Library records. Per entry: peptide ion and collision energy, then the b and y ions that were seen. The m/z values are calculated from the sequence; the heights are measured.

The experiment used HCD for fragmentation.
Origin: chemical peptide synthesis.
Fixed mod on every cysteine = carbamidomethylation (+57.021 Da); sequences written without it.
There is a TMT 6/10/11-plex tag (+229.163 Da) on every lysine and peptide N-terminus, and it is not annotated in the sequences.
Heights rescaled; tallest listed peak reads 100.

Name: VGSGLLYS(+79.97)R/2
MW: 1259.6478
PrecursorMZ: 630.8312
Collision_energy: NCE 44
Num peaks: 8
175.119 34 y1
329.239 36 b1
386.260 15 b2
473.292 17 b3
530.314 100 b4
643.398 80 b5
756.482 24 b6
919.545 2 b7

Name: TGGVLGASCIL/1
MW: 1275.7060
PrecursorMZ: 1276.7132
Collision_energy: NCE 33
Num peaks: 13
331.218 22 b1
388.239 12 b2
405.217 3 y3
445.261 33 b3
492.249 2 y4
544.329 100 b4
657.413 89 b5
714.435 72 b6
733.391 5 y7
785.472 74 b7
872.504 43 b8
1032.535 63 b9
1145.619 37 b10

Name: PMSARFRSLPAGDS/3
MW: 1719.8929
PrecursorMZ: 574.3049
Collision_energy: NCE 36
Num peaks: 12
106.050 13 y1
221.077 8 y2
386.720 5 b5²⁺
446.188 17 y5
458.263 8 b2
538.305 4 b7²⁺
545.295 100 b3
638.363 4 b9²⁺
750.919 5 b12²⁺
772.434 1 b5
808.432 3 b13²⁺
949.474 3 y9

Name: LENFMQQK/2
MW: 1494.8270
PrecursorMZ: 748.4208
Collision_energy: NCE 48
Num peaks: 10
343.254 86 b1
376.276 48 y1
472.297 97 b2
504.334 25 y2
586.340 100 b3
632.393 14 y3
733.408 45 b4
763.433 12 y4
864.449 15 b5
992.507 5 b6

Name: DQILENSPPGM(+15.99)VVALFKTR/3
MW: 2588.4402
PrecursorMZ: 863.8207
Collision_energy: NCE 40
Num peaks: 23
175.119 24 y1
276.167 5 y2
345.197 51 b1
390.750 2 y4²⁺
447.292 4 y5²⁺
473.256 78 b2
482.811 5 y6²⁺
532.345 7 y7²⁺
581.879 5 y8²⁺
586.340 100 b3
633.424 7 y3
699.424 68 b4
732.434 4 y11²⁺
780.493 15 y4
780.960 8 y12²⁺
828.466 68 b5
893.577 12 y5
942.509 42 b6
964.614 29 y6
1002.561 5 y16²⁺
1029.541 40 b7
1063.682 23 y7
1162.751 11 y8

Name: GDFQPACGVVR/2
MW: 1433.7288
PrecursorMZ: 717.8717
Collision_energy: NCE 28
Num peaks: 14
175.119 63 y1
274.187 5 y2
287.192 10 b1
402.219 100 b2
430.277 9 y4
549.287 13 b3
590.308 4 y5
661.345 3 y6
677.346 66 b4
758.398 30 y7
845.435 10 b6
886.456 4 y8
1005.466 5 b7
1260.624 3 b10

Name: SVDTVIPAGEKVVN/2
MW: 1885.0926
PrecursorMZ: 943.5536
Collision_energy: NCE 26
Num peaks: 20
317.202 12 b1
416.271 17 b2
531.298 78 b3
578.350 1 y9²⁺
632.345 13 b4
688.456 9 y4
731.414 45 b5
778.458 18 b11²⁺
817.498 2 y5
827.993 48 b12²⁺
844.498 97 b6
874.520 5 y6
877.527 100 b13²⁺
1012.588 3 b8
1042.609 62 y8
1155.693 13 y9
1198.652 3 b10
1254.762 3 y10
1355.810 11 y11
1470.837 2 y12

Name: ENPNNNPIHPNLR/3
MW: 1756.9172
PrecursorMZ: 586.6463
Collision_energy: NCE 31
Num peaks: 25
175.119 10 y1
250.153 1 y4²⁺
288.203 2 y2
318.682 36 y5²⁺
359.213 6 b1
402.246 2 y3
423.751 39 y7²⁺
473.256 61 b2
480.772 5 y8²⁺
499.299 97 y4
537.794 3 y9²⁺
570.308 2 b3
630.320 10 b9²⁺
636.358 100 y5
643.342 3 y11²⁺
684.351 27 b4
735.868 2 b11²⁺
749.442 16 y6
792.410 3 b12²⁺
798.394 23 b5
846.494 55 y7
912.437 39 b6
960.537 7 y8
1074.580 2 y9
1122.574 10 b8

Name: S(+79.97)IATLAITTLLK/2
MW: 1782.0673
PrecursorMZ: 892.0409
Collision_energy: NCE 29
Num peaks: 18
376.276 100 y1
397.169 40 b1
489.360 38 y2
510.253 7 b2
581.290 30 b3
703.492 18 y4
795.422 10 b5
804.539 62 y5
866.459 28 b6
917.623 44 y6
979.543 24 b7
988.660 61 y7
1101.745 35 y8
1181.638 47 b9
1202.792 23 y9
1273.829 37 y10
1386.913 21 y11
1407.806 18 b11

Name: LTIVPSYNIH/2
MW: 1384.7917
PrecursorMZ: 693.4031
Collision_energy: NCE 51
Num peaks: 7
156.077 100 y1
269.161 4 y2
343.254 43 b1
444.302 82 b2
557.386 44 b3
656.454 20 b4
840.539 2 b6

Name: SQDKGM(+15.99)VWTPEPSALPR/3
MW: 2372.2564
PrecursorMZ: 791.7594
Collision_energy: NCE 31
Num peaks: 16
175.119 8 y1
272.172 8 y2
459.276 8 b4²⁺
560.288 42 b3
561.305 25 b6²⁺
610.839 33 b7²⁺
640.378 75 y6
703.879 33 b8²⁺
754.403 67 b9²⁺
866.473 100 y8
867.450 67 b11²⁺
907.495 25 y14²⁺
967.521 33 y9
1051.553 8 b15²⁺
1153.600 33 y10
1252.668 8 y11

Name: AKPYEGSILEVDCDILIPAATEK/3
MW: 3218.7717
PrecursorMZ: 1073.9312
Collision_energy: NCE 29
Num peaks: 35
376.276 9 y1
423.250 8 y6²⁺
479.792 2 y7²⁺
505.318 4 y2
524.316 2 b5²⁺
596.342 5 b7²⁺
606.366 6 y3
652.884 9 b8²⁺
658.465 5 b2
677.403 6 y4
709.426 10 b9²⁺
748.440 4 y5
773.948 29 b10²⁺
823.482 15 b11²⁺
845.493 100 y6
880.995 15 b12²⁺
958.577 15 y7
961.011 4 b13²⁺
1018.524 70 b14²⁺
1047.624 2 b5
1071.661 12 y8
1075.066 38 b15²⁺
1131.608 32 b16²⁺
1184.745 3 y9
1188.150 9 b17²⁺
1191.677 2 b7
1299.772 2 y10
1304.761 4 b8
1417.846 4 b9
1459.803 2 y11
1546.888 4 b10
1574.830 3 y12
1645.957 1 b11
1673.898 1 y13
1760.984 1 b12